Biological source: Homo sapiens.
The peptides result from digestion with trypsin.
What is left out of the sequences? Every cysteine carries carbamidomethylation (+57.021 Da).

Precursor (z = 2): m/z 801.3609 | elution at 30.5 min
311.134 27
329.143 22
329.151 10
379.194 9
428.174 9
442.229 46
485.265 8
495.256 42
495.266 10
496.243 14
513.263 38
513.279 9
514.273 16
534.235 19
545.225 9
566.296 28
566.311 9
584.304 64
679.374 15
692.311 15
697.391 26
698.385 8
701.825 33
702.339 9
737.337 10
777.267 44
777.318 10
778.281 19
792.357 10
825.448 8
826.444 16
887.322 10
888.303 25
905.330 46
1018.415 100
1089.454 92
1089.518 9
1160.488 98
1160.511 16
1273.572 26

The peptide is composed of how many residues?
It contains 13 residues.

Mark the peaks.
534.235 y4, 777.267 y5, 905.330 y6, 1018.415 y7, 1089.454 y8, 545.225 y8++, 1160.488 y9, 1273.572 y10, 329.143 b3, 442.229 b4, 513.263 b5, 584.304 b6, 697.391 b7, 825.448 b8, 887.322 y6-H2O, 888.303 y6-NH3, 692.311 y11-H2O++, 311.134 b3-H2O, 495.256 b5-H2O, 496.243 b5-NH3, 566.296 b6-H2O, 679.374 b7-H2O, 792.357 prec-H2O++

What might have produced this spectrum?
EAQLAALQY[+79.9663]EEEK, 99%

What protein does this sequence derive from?
DISP complex protein LRCH3 (LRCH3, Q96II8), residues 482 to 494.